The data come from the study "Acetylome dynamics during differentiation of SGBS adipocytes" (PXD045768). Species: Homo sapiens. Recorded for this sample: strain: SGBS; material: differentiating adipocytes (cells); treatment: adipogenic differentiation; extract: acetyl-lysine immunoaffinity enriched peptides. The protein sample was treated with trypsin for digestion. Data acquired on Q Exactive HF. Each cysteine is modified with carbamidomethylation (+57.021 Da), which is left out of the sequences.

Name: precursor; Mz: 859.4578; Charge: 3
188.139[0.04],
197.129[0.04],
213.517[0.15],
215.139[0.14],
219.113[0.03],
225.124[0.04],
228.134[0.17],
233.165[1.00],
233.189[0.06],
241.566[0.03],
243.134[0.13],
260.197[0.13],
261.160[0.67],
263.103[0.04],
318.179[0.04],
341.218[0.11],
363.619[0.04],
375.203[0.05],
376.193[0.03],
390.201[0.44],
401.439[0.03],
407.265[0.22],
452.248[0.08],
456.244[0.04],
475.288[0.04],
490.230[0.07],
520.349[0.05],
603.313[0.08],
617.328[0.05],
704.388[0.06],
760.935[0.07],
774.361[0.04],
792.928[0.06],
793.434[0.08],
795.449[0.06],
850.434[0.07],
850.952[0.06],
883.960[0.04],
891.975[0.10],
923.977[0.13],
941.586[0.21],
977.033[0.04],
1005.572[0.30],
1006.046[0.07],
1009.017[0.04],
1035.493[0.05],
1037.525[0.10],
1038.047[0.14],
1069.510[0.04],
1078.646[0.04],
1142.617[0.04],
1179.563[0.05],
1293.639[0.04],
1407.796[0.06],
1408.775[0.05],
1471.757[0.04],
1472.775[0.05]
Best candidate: FLEIGK(ac)FDLSQNHPLGM(ox)AIFLK
Certainty: high, 99%
Modifications: acetylation on K6 and oxidation on M17
Calculated monoisotopic mass: 2575.3509 Da
Cleavages seen: 14 of 21
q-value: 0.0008
Protein match: Fatty acid synthase (FASN, P49327)
Location: 1766-1787
Protein's organism: Homo sapiens
What each peak is:
260.197,y2
407.265,y3
520.349,y4
795.449,y7
1005.572,y9
1142.617,y10
1471.757,y13
792.928,y14^2+
850.434,y15^2+
923.977,y16^2+
1009.017,y17^2+
1037.525,y18^2+
261.160,b2
390.201,b3
760.935,y14-CH4SO^2+
891.975,y16-CH4SO^2+
977.033,y17-CH4SO^2+
233.165,a2
215.139,int LE-CO
225.124,int LE-H2O
228.134,int GK(ac)
243.134,int LE
263.103,int FD
318.179,int K(ac)F
341.218,int IGK(ac)
375.203,int GK(ac)F
490.230,int GK(ac)FD
793.434,y14^2+ isotope